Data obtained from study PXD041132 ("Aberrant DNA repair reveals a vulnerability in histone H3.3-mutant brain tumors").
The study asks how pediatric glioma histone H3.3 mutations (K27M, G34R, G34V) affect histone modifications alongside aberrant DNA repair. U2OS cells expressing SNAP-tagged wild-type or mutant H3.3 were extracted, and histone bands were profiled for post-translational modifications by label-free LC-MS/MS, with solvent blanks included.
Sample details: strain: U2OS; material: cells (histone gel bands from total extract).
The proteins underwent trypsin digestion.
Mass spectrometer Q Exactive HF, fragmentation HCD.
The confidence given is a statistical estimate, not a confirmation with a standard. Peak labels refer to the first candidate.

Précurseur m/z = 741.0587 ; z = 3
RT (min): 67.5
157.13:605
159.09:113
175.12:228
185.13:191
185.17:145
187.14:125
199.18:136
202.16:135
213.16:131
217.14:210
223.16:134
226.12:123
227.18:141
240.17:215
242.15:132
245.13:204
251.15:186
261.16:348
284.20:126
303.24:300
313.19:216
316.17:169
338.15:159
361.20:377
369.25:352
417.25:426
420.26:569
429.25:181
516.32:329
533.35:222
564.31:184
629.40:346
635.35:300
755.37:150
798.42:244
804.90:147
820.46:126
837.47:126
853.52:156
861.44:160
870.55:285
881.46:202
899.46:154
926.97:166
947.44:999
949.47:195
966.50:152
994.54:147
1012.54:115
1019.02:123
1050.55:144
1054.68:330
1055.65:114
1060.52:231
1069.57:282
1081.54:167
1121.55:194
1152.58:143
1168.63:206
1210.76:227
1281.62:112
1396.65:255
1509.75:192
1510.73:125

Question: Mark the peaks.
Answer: 157.13 (a2) | 185.13 (b2) | 369.25 (b3) | 429.25 (internal-IK[+56.0262]M) | 755.37 (y13++) | 804.90 (y14++) | 837.47 (y7) | 861.44 (y15++) | 926.97 (y16++) | 966.50 (y8) | 1019.02 (y17++) | 1081.54 (y9) | 1152.58 (y10) | 1281.62 (y11) | 1396.65 (y12) | 1509.75 (y13)

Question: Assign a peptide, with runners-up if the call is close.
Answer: AIK[+56.0262]MLVLDEADEMLNKGFK [very likely, 90%]

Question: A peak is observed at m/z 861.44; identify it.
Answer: m/z 861.44 represents y15++, namely the last 15 residues (LVLDEADEMLNKGFK), charge 2+.

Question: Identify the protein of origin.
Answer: Eukaryotic initiation factor 4A-III (EIF4A3, P38919), residues 180 to 198.

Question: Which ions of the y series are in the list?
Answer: y7, y8, y9, y10, y11, y12, y13, y14, y15, y16 and y17.

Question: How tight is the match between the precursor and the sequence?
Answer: Against the calculated m/z of 741.0584, the error is +0.4 ppm.